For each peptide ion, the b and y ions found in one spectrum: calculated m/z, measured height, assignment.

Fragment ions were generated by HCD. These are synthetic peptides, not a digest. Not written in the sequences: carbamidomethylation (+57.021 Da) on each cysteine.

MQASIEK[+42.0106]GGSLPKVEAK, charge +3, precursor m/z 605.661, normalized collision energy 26
778.4381/100 = y15^2
260.1064/37 = b2
742.9196/27 = y14^2
642.8615/15 = y12^2
985.5677/14 = y10
671.4086/13 = y6
331.1435/12 = b3
578.3402/11 = y11^2
842.4674/11 = y16^2
218.1499/10 = y2
699.4036/9 = y13^2
493.2875/4 = y10^2
347.1925/3 = y3
928.5462/3 = y9
1155.6732/3 = y11
147.1128/2 = y1
336.2080/2 = y6^2
418.1755/2 = b4
446.2609/2 = y4
784.4927/2 = y7
799.4163/2 = b15^2
1284.7158/2 = y12
871.5247/1 = y8

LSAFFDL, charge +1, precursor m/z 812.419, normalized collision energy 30
419.2289/100 = b4
272.1605/84 = b3
681.3243/60 = b6
566.2973/51 = b5
394.1973/45 = y3
541.2657/30 = y4
201.1234/21 = b2
247.1288/18 = y2
612.3028/16 = y5

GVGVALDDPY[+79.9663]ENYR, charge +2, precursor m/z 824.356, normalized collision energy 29
921.3502/100 = y6
1151.4041/67 = y8
1335.5253/56 = y10
1036.3772/51 = y7
1264.4882/42 = y9
214.1186/21 = b3
313.1870/14 = b4
384.2242/12 = b5
157.0972/7 = b2
497.3082/7 = b6
175.1190/4 = y1
727.3621/4 = b8
518.6922/3 = y7^2
612.3351/3 = b7
668.2663/3 = y10^2

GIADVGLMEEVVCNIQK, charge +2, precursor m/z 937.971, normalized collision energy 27
1419.6970/100 = y12
1249.5916/84 = y10
1118.5510/78 = y9
761.3975/59 = y6
662.3290/53 = y5
456.2453/44 = b5
357.1768/43 = b4
989.5084/37 = y8
171.1128/34 = b2
860.4658/34 = y7
626.3508/27 = b7
513.2667/25 = b6
1362.6755/25 = y11
502.2984/24 = y4
275.1714/22 = y2
147.1128/17 = y1
242.1499/14 = b3
757.3913/14 = b8
1633.7924/14 = y14
388.2554/13 = y3
1015.4765/13 = b10
1518.7655/13 = y13
495.2579/12 = y8^2
886.4339/9 = b9
759.8864/8 = y13^2
1114.5449/7 = b11
710.3522/6 = y12^2

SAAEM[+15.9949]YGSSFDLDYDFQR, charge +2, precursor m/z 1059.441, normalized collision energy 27
1449.6281/100 = y12
1305.5746/63 = y10
1071.4741/59 = y8
843.3632/58 = y6
1612.6914/57 = y13
728.3362/50 = y5
1218.5426/45 = y9
450.2459/43 = y3
956.4472/43 = y7
1392.6067/41 = y11
565.2729/34 = y4
506.1915/33 = b5
359.1561/23 = b4
175.1190/19 = y1
230.1135/19 = b3
669.2549/19 = b6
303.1775/15 = y2
159.0764/13 = b2
1759.7268/12 = y14
880.3671/11 = y14^2
726.2763/9 = b7
813.3083/9 = b8
980.4069/6 = y16^2
944.8884/5 = y15^2
806.8494/4 = y13^2
1390.5468/4 = b13
1275.5198/3 = b12
1553.6101/3 = b14
1668.6370/3 = b15